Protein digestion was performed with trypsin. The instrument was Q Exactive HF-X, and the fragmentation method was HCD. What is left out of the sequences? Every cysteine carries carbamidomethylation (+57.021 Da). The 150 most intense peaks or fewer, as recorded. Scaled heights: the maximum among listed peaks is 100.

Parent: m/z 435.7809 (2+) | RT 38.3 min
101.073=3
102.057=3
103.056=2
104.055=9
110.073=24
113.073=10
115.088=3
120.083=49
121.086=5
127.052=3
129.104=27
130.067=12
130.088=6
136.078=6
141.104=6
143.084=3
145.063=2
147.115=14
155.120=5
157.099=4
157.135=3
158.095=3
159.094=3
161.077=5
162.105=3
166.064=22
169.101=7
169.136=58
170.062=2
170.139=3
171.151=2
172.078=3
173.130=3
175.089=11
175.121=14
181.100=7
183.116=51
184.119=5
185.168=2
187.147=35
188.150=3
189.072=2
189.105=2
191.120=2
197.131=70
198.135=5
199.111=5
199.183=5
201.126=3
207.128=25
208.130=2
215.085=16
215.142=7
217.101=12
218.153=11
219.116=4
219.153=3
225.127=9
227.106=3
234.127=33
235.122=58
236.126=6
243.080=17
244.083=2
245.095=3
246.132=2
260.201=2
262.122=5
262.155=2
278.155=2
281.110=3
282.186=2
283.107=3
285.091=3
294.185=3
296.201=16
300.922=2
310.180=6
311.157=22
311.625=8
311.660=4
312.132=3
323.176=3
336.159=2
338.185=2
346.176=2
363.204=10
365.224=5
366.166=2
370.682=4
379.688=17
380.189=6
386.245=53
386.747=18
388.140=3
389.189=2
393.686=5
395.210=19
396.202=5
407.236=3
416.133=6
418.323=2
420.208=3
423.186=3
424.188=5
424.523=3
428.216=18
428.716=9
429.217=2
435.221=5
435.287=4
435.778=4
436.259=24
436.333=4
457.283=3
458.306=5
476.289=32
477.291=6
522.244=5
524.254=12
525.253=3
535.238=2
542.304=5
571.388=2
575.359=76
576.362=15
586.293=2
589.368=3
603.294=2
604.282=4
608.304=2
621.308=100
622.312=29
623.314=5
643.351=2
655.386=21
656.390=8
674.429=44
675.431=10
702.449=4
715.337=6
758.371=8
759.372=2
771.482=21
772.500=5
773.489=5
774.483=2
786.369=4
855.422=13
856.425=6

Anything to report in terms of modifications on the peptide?
Nope.

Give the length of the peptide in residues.
Peptide length = 8 residues.

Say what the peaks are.
175.121 -> y1 +R; 262.155 -> y2 +S; 363.204 -> y3 +T; 476.289 -> y4 +L; 575.359 -> y5 +V; 674.429 -> y6 +V; 771.482 -> y7 +P; 386.245 -> y7++; 197.131 -> b2 +VP; 296.201 -> b3 +V; 158.095 -> y1-NH3; 346.176 -> y3-NH3; 169.136 -> a2; 435.778 -> p++; 170.139 -> a2 13C; 198.135 -> b2 13C; 386.747 -> y7++ 13C; 477.291 -> y4 13C; 576.362 -> y5 13C; 675.431 -> y6 13C

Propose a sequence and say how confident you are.
#1 VPVVLTSR	99%
Probable second peptide in the scan: NFGMPHPEGYR, charge 3, m/z 435.54; its peaks: 262.122 -> b2; 338.185 -> y2; 395.210 -> y3; 524.254 -> y4; 621.308 -> y5; 758.371 -> y6; 855.422 -> y7